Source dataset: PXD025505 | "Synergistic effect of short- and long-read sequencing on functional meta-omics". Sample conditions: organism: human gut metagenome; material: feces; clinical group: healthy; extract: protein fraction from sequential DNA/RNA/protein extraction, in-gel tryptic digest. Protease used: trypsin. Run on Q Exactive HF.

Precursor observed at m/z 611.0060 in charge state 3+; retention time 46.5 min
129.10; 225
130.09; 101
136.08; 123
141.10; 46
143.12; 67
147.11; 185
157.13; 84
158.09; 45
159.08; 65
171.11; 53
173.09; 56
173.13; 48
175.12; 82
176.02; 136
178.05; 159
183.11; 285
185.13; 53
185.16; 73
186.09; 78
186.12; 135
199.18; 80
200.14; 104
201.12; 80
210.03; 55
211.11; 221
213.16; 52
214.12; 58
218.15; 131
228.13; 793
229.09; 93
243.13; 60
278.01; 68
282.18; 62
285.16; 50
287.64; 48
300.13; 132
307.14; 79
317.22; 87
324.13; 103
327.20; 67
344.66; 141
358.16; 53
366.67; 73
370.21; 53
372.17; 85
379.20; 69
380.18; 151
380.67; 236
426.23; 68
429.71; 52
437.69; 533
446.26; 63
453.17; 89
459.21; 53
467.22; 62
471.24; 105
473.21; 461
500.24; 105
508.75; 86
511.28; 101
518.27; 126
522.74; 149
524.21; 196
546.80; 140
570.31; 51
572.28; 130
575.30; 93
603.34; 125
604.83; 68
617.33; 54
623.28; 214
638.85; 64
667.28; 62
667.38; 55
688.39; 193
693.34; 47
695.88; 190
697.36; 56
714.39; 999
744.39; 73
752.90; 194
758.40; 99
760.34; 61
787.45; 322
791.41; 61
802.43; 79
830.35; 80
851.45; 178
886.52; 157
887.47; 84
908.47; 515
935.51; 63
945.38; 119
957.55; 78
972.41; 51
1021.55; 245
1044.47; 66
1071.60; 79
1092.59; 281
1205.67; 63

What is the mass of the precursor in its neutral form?
The neutral mass is 1829.996 Da, from (m/z − 1.00728) × 3.

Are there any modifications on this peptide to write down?
None.

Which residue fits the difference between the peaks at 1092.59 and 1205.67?
The observed gap, 113.08, agrees with the residue mass of leucine or isoleucine (L/I), 113.08.

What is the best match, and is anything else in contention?
  LNVNGGAIALGHPVGASGAR: 99%

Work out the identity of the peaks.
| m/z | ion |
|---|---|
| 158.09 | y_1-NH3 |
| 175.12 | y_1 |
| 186.09 | int. GGA |
| 200.14 | a_2 |
| 211.11 | b_2-NH3 |
| 228.13 | b_2 |
| 229.09 | int. NGG |
| 300.13 | int. NGGA |
| 327.20 | b_3 |
| 426.23 | y_9++ |
| 511.28 | y_11++ |
| 518.27 | y_6 |
| 546.80 | y_12++ |
| 603.34 | y_13++ |
| 617.33 | y_7 |
| 638.85 | y_14++ |
| 695.88 | y_16++ |
| 697.36 | y_8-NH3 |
| 714.39 | y_8 |
| 744.39 | y_17-NH3++ |
| 752.90 | y_17++ |
| 802.43 | y_18++ |
| 851.45 | y_9 |
| 908.47 | y_10 |
| 1021.55 | y_11 |
| 1092.59 | y_12 |
| 1205.67 | y_13 |
Likely also present: DAHEAVHNAVVLEEVAK/3 at m/z 610.98, with y_1 147.11, y_2 218.15, y_3 317.22, b_3 324.13, y_4 446.26, b_4 453.17, b_5 524.21, y_5 575.30, b_6 623.28, y_6 688.39, b_7 760.34, y_7 787.45, y_8 886.52, y_10 1071.60